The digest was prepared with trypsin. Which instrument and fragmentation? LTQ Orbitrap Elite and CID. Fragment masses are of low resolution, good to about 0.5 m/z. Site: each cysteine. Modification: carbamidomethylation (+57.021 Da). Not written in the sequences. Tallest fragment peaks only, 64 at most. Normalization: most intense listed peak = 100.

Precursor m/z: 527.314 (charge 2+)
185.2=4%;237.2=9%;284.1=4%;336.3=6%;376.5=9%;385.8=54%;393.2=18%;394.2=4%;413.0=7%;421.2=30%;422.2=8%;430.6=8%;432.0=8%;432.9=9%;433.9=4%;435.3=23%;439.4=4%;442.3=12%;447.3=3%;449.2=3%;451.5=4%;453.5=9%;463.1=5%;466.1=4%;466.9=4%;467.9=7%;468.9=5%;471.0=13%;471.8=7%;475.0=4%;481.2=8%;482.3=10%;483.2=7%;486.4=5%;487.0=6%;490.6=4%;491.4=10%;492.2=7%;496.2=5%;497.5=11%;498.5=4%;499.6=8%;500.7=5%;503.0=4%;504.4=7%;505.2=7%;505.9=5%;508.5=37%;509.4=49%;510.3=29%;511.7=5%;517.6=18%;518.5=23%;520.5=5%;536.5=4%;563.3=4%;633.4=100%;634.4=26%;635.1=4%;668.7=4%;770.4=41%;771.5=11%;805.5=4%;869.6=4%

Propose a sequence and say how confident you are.
LAVHPFTIR (0.99)

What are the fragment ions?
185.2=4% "b2";237.2=9% "none";284.1=4% "b3";336.3=6% "none";376.5=9% "none";385.8=54% "y6++";393.2=18% "a4";394.2=4% "none";413.0=7% "none";421.2=30% "b4";422.2=8% "b4 13C";430.6=8% "none";432.0=8% "none";432.9=9% "none";433.9=4% "none";435.3=23% "y7++";439.4=4% "none";442.3=12% "none";447.3=3% "none";449.2=3% "none";451.5=4% "none";453.5=9% "none";463.1=5% "none";466.1=4% "none";466.9=4% "none";467.9=7% "none";468.9=5% "none";471.0=13% "y8++";471.8=7% "none";475.0=4% "none";481.2=8% "none";482.3=10% "none";483.2=7% "none";486.4=5% "none";487.0=6% "none";490.6=4% "none";491.4=10% "none";492.2=7% "none";496.2=5% "none";497.5=11% "none";498.5=4% "none";499.6=8% "none";500.7=5% "none";503.0=4% "none";504.4=7% "none";505.2=7% "none";505.9=5% "none";508.5=37% "none";509.4=49% "none";510.3=29% "none";511.7=5% "none";517.6=18% "none";518.5=23% "none";520.5=5% "none";536.5=4% "y4";563.3=4% "none";633.4=100% "y5";634.4=26% "y5 13C";635.1=4% "none";668.7=4% "none";770.4=41% "y6";771.5=11% "y6 13C";805.5=4% "none";869.6=4% "y7"

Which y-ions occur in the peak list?
y4, y5, y6, y7 and y8.

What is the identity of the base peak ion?
The peak at m/z 633.4 is assigned to y5, which represents the last 5 residues (PFTIR), charge 1+.